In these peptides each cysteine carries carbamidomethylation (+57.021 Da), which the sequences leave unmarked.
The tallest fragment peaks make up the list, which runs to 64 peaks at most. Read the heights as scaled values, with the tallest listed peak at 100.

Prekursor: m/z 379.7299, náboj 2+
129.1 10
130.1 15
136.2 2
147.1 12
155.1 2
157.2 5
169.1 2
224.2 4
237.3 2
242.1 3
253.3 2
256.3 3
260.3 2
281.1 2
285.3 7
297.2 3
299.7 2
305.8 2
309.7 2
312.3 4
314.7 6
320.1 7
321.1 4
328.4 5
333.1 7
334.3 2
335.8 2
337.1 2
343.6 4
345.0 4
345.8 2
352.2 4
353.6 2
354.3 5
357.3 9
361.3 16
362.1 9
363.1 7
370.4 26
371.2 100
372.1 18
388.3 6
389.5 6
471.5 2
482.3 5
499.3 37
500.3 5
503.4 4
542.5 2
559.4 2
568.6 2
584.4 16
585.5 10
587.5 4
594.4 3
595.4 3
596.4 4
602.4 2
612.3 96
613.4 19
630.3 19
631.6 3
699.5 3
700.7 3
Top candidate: AGRP[+15.9949]TIK
Assignment confidence: favoured
Interpreted peaks: 147.1 y1; 260.3 y2; 361.3 y3; 630.3 y5; 285.3 b3; 499.3 b5; 612.3 b6; 130.1 y1-NH3; 482.3 b5-NH3; 594.4 b6-H2O; 595.4 b6-NH3; 584.4 a6; 129.1 b2 or y1-H2O; 371.2 p-H2O²⁺; 500.3 b5 iso1; 613.4 b6 iso1

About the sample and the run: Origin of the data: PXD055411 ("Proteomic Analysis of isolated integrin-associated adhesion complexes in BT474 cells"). In terms of species, the sample is from Homo sapiens. Sample conditions: strain: BT474; material: isolated integrin-associated adhesion complexes. Mass spectrometer used: LTQ FT. Fragments were measured at unit resolution, so match them within 0.5 m/z.